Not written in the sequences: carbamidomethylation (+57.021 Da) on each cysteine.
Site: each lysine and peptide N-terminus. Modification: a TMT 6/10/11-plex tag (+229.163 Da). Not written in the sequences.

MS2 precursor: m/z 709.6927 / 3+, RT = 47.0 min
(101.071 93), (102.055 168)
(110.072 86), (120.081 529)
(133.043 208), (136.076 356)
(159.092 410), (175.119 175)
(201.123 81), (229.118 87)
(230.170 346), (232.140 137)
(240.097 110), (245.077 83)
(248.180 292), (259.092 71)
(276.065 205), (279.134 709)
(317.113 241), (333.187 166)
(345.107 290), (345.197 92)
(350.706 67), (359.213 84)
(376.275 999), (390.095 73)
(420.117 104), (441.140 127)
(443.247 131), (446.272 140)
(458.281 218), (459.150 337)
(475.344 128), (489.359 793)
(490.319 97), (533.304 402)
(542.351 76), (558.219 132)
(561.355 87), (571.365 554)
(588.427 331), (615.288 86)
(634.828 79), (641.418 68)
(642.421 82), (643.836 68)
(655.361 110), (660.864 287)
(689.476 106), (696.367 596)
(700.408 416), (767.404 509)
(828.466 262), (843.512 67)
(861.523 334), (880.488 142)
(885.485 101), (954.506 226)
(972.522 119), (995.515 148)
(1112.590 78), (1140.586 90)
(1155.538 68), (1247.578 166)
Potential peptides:
* DLIEQGSCDLAYSLTGR	almost certain
Modified residues: only the fixed ones; Formula: C87[13C]4H148N23[15N]O32S; Precursor mass error: +2.2 ppm; Explained intensity: 42%; Bond coverage: 16 of 16; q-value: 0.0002; Protein match: PilT/PilU family type 4a pilus ATPase (DQK91_14980, A0A6P1ZDQ2); Measured neutral mass: 2126.056 Da; Order taken from the database: none
Assignments: {"101.07": "imm Q", "102.06": "imm E", "133.04": "imm C(cam)", "136.08": "imm Y", "175.12": "y1", "230.17": "whole tag", "232.14": "y2", "333.19": "y3", "345.20": "b1", "420.12": "internal-GSCD", "446.27": "y4", "458.28": "b2", "533.30": "y5", "571.37": "b3", "696.37": "y6", "700.41": "b4", "767.40": "y7", "828.47": "b5", "880.49": "y8", "885.49": "b6", "954.51": "b7-H2O", "972.52": "b7", "995.52": "y9", "1155.54": "y10", "1247.58": "b9"}

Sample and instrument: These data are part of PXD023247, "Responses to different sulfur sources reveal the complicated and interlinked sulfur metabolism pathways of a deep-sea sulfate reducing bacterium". The sample analysed here came from Oceanidesulfovibrio marinus. Conditions of this sample: run type: fraction series; strain: CS1; material: cells. Protein cleavage by trypsin. Run on Q Exactive Plus, fragmented with HCD.